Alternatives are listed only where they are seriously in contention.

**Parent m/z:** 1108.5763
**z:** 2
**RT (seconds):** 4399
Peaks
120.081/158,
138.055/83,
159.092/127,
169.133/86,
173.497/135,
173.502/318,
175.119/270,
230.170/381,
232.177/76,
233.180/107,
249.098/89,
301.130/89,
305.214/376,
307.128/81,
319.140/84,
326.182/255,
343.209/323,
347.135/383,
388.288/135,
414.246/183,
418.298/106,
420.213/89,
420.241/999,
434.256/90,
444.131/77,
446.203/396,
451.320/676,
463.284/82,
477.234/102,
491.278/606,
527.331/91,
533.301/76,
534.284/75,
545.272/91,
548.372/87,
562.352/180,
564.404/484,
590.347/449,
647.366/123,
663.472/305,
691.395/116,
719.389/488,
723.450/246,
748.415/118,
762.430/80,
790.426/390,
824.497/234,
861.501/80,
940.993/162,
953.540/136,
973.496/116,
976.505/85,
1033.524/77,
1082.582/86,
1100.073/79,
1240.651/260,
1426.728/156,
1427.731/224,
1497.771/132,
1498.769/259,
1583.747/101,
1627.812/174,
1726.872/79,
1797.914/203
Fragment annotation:
ion	m/z
y1 +R	175.119
y3 +PA	343.209
y4 +A	414.246
y5 +L	527.331
y7 +PV	723.450
y8 +T	824.497
y9 +E	953.540
y10 +E	1082.582
y12 +GT	1240.651
y13 +W	1426.728
y14 +A	1497.771
b1 +(tmtpro)-D	420.241
b2 +A	491.278
b3 +V	590.347
b4 +E	719.389
b5 +A	790.426
b6 +W	976.505
b7 +G	1033.524
y3-NH3	326.182
a2	463.284
a3	562.352
a4	691.395
a5	762.430
precursor-NH3++	1100.073
imm W	159.092
whole tag	305.214
y13 M+1	1427.731
First choice: (tmtpro)-DAVEAWGTEETPVLAPAR
Match confidence: confident
Share of listed intensity explained: 52%; Bond coverage: 15 of 17; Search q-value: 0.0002; Protein: Biogenesis of lysosome-related organelles complex 1 subunit 3 (Bloc1s3, D4A3V6); Position in protein: 113-130; Protein's organism: Rattus norvegicus; Precursor neutral mass: 2215.138 Da; Residues whose order the peaks leave open: P12-V13, P16-A17

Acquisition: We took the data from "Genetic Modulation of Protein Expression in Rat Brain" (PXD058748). Origin (species): Rattus norvegicus. Sample conditions: material: whole brain. Digest: trypsin. Acquired on Orbitrap Fusion with HCD.